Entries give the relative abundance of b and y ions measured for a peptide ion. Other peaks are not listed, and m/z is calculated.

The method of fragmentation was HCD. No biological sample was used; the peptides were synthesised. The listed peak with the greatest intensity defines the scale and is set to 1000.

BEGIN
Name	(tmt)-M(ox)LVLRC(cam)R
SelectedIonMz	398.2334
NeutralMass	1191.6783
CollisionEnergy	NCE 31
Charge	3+
175.119 = 1000 "y1"
246.129 = 79 "y3++"
302.671 = 184 "y4++"
335.150 = 631 "y2"
352.205 = 316 "y5++"
408.747 = 816 "y6++"
429.775 = 53 "b5++"
490.290 = 869 "b2"
589.358 = 184 "b3"
604.335 = 105 "y4"
702.442 = 26 "b4"
703.403 = 53 "y5"
816.487 = 105 "y6"
END

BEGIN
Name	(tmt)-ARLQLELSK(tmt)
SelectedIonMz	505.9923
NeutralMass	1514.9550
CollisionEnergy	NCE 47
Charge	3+
229.158 = 305 "b2++"
285.700 = 63 "b3++"
301.207 = 200 "b1"
349.729 = 242 "b4++"
376.276 = 505 "y1"
406.271 = 105 "b5++"
463.308 = 1000 "y2"
470.793 = 495 "b6++"
527.335 = 74 "b7++"
570.393 = 453 "b3"
570.851 = 32 "b8++"
576.392 = 442 "y3"
698.451 = 95 "b4"
705.434 = 253 "y4"
811.535 = 53 "b5"
818.518 = 105 "y5"
940.578 = 200 "b6"
1059.661 = 32 "y7"
END

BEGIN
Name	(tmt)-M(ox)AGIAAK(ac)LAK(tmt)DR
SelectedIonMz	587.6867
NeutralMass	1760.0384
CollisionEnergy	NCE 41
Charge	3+
175.119 = 1000 "y1"
290.146 = 80 "y2"
324.206 = 20 "y3++"
359.724 = 70 "y4++"
377.206 = 60 "b1"
416.266 = 70 "y5++"
448.243 = 30 "b2"
501.319 = 80 "y6++"
505.264 = 70 "b3"
536.837 = 90 "y7++"
572.356 = 160 "y8++"
618.348 = 70 "b4"
628.898 = 50 "y9++"
647.404 = 50 "y3"
657.409 = 300 "y10++"
689.385 = 60 "b5"
692.927 = 540 "y11++"
718.441 = 130 "y4"
760.422 = 40 "b6"
831.525 = 110 "y5"
930.528 = 20 "b7"
1001.630 = 80 "y6"
1072.668 = 90 "y7"
1143.705 = 120 "y8"
1256.789 = 10 "y9"
1313.810 = 40 "y10"
END

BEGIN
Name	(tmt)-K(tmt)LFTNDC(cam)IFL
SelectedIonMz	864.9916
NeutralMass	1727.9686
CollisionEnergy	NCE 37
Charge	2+
132.102 = 10 "y1"
279.170 = 90 "y2"
531.839 = 100 "b5++"
587.428 = 110 "b1"
589.353 = 1000 "b6++"
669.368 = 480 "b7++"
700.512 = 40 "b2"
725.910 = 50 "b8++"
847.581 = 30 "b3"
948.628 = 20 "b4"
1062.671 = 20 "b5"
1177.698 = 80 "b6"
1337.729 = 40 "b7"
END

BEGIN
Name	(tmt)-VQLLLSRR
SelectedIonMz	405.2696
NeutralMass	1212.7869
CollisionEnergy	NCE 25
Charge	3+
175.119 = 470 "y1"
209.630 = 50 "y3++"
266.172 = 90 "y4++"
322.714 = 60 "y5++"
329.239 = 100 "b1"
331.220 = 20 "y2"
379.256 = 70 "y6++"
418.252 = 320 "y3"
443.285 = 120 "y7++"
457.297 = 750 "b2"
520.345 = 410 "b7++"
531.336 = 410 "y4"
570.381 = 1000 "b3"
644.420 = 80 "y5"
683.465 = 330 "b4"
796.549 = 50 "b5"
883.581 = 20 "b6"
END

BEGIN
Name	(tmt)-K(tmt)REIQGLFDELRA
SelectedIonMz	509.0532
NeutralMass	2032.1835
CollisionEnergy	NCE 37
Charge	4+
246.156 = 70 "y2"
248.515 = 50 "b2+++"
291.529 = 160 "b3+++"
294.218 = 20 "b1++"
329.223 = 40 "b4+++"
359.240 = 690 "y3"
371.910 = 280 "b5+++"
375.693 = 40 "y6++"
390.917 = 760 "b6+++"
428.612 = 350 "b7+++"
436.790 = 100 "b3++"
477.634 = 90 "b8+++"
488.283 = 590 "y4"
493.332 = 150 "b4++"
515.977 = 700 "b9+++"
557.361 = 220 "b5++"
558.991 = 160 "b10+++"
585.872 = 1000 "b6++"
596.685 = 20 "b11+++"
603.310 = 770 "y5"
642.414 = 340 "b7++"
715.948 = 40 "b8++"
750.378 = 450 "y6"
773.461 = 200 "b9++"
837.983 = 60 "b10++"
863.462 = 40 "y7"
920.484 = 60 "y8"
1048.542 = 10 "y9"
1161.626 = 10 "y10"
END

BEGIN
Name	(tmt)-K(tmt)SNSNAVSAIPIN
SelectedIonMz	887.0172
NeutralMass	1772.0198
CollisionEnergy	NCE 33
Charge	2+
133.061 = 20 "y1"
246.145 = 60 "y2"
343.198 = 430 "y3"
456.282 = 30 "y4"
530.811 = 220 "b6++"
580.345 = 350 "b7++"
587.428 = 40 "b1"
614.351 = 20 "y6"
623.861 = 700 "b8++"
659.380 = 1000 "b9++"
715.922 = 370 "b10++"
764.448 = 20 "b11++"
788.503 = 10 "b3"
989.578 = 30 "b5"
1060.615 = 50 "b6"
1159.684 = 60 "b7"
1246.716 = 60 "b8"
1317.753 = 190 "b9"
1430.837 = 140 "b10"
END

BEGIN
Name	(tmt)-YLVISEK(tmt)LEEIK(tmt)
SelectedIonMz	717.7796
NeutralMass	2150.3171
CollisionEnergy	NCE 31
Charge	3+
376.276 = 530 "y1"
393.234 = 510 "b1"
489.360 = 410 "y2"
506.318 = 510 "b2"
605.386 = 530 "b3"
609.397 = 780 "y6++"
618.402 = 370 "y3"
646.405 = 590 "b7++"
673.918 = 220 "y7++"
702.947 = 600 "b8++"
747.445 = 400 "y4"
767.468 = 670 "b9++"
773.976 = 990 "y9++"
805.502 = 60 "b5"
823.511 = 880 "y10++"
831.990 = 960 "b10++"
860.529 = 230 "y5"
880.053 = 1000 "y11++"
888.532 = 410 "b11++"
934.545 = 240 "b6"
END

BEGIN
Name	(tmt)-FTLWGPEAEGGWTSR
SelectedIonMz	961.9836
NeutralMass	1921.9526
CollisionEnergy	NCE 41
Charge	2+
175.119 = 310 "y1"
262.151 = 100 "y2"
363.199 = 70 "y3"
377.239 = 680 "b1"
478.286 = 1000 "b2"
549.278 = 50 "y4"
591.370 = 580 "b3"
606.299 = 60 "y5"
663.321 = 440 "y6"
777.450 = 200 "b4"
792.363 = 70 "y7"
834.471 = 240 "b5"
863.401 = 250 "y8"
992.443 = 30 "y9"
1060.567 = 70 "b7"
1089.496 = 160 "y10"
1131.604 = 30 "b8"
1146.517 = 330 "y11"
1260.646 = 20 "b9"
1332.597 = 190 "y12"
1374.689 = 20 "b11"
1445.681 = 60 "y13"
1546.729 = 60 "y14"
END

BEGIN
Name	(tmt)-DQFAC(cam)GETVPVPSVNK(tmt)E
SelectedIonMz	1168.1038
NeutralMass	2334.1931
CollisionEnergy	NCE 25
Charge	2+
345.197 = 100 "b1"
473.256 = 40 "b2"
505.318 = 40 "y2"
619.361 = 100 "y3"
620.324 = 70 "b3"
691.361 = 100 "b4"
718.430 = 30 "y4"
805.462 = 20 "y5"
851.392 = 90 "b5"
902.514 = 610 "y6"
908.413 = 30 "b6"
1001.583 = 20 "y7"
1037.456 = 130 "b7"
1094.577 = 160 "b16++"
1098.636 = 1000 "y8"
1138.504 = 160 "b8"
1197.704 = 80 "y9"
1237.572 = 740 "b9"
1298.752 = 110 "y10"
1334.625 = 20 "b10"
1433.693 = 300 "b11"
1484.816 = 30 "y12"
1644.846 = 40 "y13"
1716.846 = 30 "b14"
END

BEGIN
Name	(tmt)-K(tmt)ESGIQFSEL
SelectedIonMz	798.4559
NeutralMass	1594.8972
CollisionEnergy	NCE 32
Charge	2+
132.102 = 10 "y1"
261.145 = 30 "y2"
348.177 = 40 "y3"
487.308 = 190 "b5++"
495.245 = 30 "y4"
551.337 = 1000 "b6++"
587.428 = 50 "b1"
623.304 = 20 "y5"
624.871 = 550 "b7++"
668.387 = 460 "b8++"
716.471 = 40 "b2"
732.909 = 550 "b9++"
803.503 = 20 "b3"
860.524 = 40 "b4"
973.608 = 80 "b5"
1101.667 = 90 "b6"
1248.735 = 30 "b7"
1335.767 = 10 "b8"
END

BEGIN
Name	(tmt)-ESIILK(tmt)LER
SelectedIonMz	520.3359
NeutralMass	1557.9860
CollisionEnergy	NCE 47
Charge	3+
175.119 = 1000 "y1"
304.162 = 80 "y2"
359.213 = 290 "b1"
387.755 = 30 "y4++"
417.246 = 110 "y3"
444.297 = 40 "y5++"
446.245 = 580 "b2"
500.839 = 50 "y6++"
557.381 = 50 "y7++"
559.329 = 630 "b3"
571.881 = 300 "b6++"
600.898 = 110 "y8++"
628.423 = 50 "b7++"
672.413 = 370 "b4"
692.944 = 80 "b8++"
774.503 = 40 "y4"
785.497 = 120 "b5"
887.588 = 70 "y5"
1000.672 = 40 "y6"
1113.756 = 10 "y7"
1200.788 = 40 "y8"
END

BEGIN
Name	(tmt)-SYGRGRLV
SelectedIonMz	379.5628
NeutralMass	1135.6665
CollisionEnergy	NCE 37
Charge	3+
118.086 = 170 "y1"
231.170 = 120 "y2"
300.701 = 10 "y5++"
317.202 = 1000 "b1"
329.211 = 40 "y6++"
375.708 = 110 "b5++"
387.271 = 60 "y3"
410.743 = 120 "y7++"
444.293 = 530 "y4"
453.759 = 40 "b6++"
480.266 = 360 "b2"
510.301 = 20 "b7++"
537.287 = 240 "b3"
750.410 = 60 "b5"
END